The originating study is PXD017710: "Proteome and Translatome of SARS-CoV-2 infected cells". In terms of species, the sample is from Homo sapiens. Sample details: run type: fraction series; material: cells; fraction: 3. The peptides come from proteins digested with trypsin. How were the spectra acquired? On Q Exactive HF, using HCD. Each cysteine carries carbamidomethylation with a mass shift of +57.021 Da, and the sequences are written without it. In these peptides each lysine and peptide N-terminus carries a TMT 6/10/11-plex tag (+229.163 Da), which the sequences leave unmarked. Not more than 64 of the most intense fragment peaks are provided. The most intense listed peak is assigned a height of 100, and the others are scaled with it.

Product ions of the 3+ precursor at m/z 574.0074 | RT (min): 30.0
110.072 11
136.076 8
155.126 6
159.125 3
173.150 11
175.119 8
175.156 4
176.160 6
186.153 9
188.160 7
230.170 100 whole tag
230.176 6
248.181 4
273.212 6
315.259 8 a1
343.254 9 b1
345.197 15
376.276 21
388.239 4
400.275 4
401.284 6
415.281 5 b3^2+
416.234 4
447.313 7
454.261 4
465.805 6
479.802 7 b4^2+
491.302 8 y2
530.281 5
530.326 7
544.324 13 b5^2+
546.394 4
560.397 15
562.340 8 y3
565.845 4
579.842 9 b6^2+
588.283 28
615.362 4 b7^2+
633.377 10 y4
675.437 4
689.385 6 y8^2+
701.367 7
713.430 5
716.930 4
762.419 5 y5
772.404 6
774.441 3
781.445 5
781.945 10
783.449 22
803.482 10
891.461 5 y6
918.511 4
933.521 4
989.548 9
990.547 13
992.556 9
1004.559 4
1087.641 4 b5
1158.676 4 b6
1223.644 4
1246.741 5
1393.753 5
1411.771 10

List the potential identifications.
IKEEEAAKD, firm, 99%

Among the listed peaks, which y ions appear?
y2, y3, y4, y5, y6 and y8.